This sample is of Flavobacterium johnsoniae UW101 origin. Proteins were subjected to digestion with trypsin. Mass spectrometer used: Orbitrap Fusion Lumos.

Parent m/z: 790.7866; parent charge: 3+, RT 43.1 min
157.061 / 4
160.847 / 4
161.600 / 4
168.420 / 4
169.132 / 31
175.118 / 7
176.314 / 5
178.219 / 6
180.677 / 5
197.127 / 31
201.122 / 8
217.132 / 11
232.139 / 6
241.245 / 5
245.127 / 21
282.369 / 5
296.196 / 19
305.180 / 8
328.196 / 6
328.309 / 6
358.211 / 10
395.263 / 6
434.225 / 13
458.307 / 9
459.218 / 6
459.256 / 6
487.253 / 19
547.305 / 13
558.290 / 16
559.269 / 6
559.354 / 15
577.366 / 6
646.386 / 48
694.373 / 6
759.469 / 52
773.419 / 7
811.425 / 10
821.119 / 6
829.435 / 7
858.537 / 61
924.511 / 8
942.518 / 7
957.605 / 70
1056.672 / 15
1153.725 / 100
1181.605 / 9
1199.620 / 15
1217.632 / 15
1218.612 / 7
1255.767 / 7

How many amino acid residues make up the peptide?
The peptide has 23 residues.

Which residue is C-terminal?
Residue: arginine (R).

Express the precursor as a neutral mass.
Neutral mass: 2369.338 Da; formula: (m/z − 1.00728) × 3.

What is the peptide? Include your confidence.
1. EGKKGESLLSSTPVVVLSTILGR [0.99]

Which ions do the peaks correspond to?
[(175.12, "y1"), (232.14, "y2"), (458.31, "y4"), (559.35, "y5"), (646.39, "y6"), (759.47, "y7"), (858.54, "y8"), (957.61, "y9"), (1056.67, "y10"), (1153.73, "y11"), (577.37, "y11^2"), (829.44, "b8"), (942.52, "b9"), (1217.63, "b12"), (328.20, "y3-17"), (811.43, "b8-18"), (924.51, "b9-18"), (1199.62, "b12-18"), (169.13, "internal PV-28"), (197.13, "internal PV"), (201.12, "internal SL"), (296.20, "internal PVV"), (395.26, "internal PVVV")]

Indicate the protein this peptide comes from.
Aconitase (Fjoh_1951, A5FII7), residues 873 to 895.